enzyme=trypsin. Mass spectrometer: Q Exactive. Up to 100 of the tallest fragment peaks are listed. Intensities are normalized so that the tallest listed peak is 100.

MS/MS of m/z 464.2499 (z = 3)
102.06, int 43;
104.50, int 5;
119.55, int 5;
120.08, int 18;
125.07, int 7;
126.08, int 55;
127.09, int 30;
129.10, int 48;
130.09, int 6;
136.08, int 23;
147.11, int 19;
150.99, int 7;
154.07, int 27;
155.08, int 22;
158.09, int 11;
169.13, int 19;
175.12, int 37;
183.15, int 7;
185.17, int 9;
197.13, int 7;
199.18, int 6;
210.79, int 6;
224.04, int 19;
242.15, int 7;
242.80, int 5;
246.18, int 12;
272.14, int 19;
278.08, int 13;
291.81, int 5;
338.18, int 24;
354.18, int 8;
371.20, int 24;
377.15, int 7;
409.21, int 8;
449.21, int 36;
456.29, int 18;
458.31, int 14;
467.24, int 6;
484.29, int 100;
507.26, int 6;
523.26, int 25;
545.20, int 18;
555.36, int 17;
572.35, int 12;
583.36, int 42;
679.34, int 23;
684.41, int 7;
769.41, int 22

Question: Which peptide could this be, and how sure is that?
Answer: DRVLVEGVNM[Dioxidation]VK (confidence 90%)

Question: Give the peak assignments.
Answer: 147.11 (y1 +K), 246.18 (y2 +V), 409.21 (y3 +M[Dioxidation]), 523.26 (y4 +N), 679.34 (y6 +GV), 272.14 (b2 +DR), 371.20 (b3 +V), 484.29 (b4 +L), 583.36 (b5 +V), 769.41 (b7 +EG), 129.10 (y1-H2O), 130.09 (y1-NH3), 354.18 (b3-NH3), 456.29 (a4), 555.36 (a5), 377.15 (int(VNM[Dioxidation])), 102.06 (immonium E)